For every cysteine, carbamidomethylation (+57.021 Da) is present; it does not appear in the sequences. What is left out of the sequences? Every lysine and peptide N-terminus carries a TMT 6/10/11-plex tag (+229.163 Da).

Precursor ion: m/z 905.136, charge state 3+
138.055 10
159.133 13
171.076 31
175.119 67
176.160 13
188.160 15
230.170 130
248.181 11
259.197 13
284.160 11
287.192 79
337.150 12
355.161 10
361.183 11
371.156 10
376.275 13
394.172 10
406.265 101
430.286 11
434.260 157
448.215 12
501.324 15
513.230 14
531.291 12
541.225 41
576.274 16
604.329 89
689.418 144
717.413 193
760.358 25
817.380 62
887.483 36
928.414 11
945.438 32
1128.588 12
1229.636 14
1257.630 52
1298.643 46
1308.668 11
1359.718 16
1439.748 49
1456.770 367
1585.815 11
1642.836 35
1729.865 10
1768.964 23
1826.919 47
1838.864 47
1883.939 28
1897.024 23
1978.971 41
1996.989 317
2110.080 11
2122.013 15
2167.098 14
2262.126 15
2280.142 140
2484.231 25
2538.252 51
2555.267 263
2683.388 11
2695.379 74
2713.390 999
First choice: GFP(+15.99)GLP(+15.99)GPSGEPGKQGPSGASGER (0.90)
Mods: oxidation on P3 and oxidation on P6
Theoretical neutral mass: 2712.3873 Da
Share of listed intensity explained: 83%
Bond coverage: 19 of 23
Protein match: Collagen alpha-1(I) chain (COL1A1, P02452)
Taxon: Homo sapiens
Observed mass: 2712.386 Da
What each peak is: 171.076 -> int(P(+15.99)G), 175.119 -> y1, 230.170 -> cleaved tag, 259.197 -> a1, 284.160 -> int(P(+15.99)GL), 287.192 -> b1, 355.161 -> int(P(+15.99)GPS), 361.183 -> y3, 371.156 -> int(PSGE), 406.265 -> a2, 434.260 -> b2, 448.215 -> y4, 541.225 -> int(P(+15.99)GPSGE), 576.274 -> y6, 604.329 -> b4, 689.418 -> a5, 717.413 -> b5, 760.358 -> y8, 817.380 -> y9, 887.483 -> b7, 928.414 -> y10-NH3, 945.438 -> y10, 1128.588 -> b10, 1229.636 -> a11, 1257.630 -> b11, 1359.718 -> y12, 1439.748 -> y13-NH3, 1456.770 -> y13, 1585.815 -> y14, 1642.836 -> y15, 1729.865 -> y16, 1768.964 -> b14, 1826.919 -> y17, 1883.939 -> y18, 1897.024 -> b15, 1978.971 -> y19-H2O, 1996.989 -> y19, 2110.080 -> y20, 2167.098 -> y21, 2262.126 -> y22-H2O, 2280.142 -> y22, 2713.390 -> parent

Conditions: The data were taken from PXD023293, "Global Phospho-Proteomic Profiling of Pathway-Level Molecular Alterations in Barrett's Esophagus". Species of origin: Homo sapiens. Conditions of this sample: material: esophageal biopsy; multiplexed: Barrett's esophagus, paired adjacent normal and non-Barrett's control biopsies. Protease: trypsin. These spectra were measured on Q Exactive HF-X. Where isotope peaks gave a fragment's charge, it was converted to its singly charged m/z.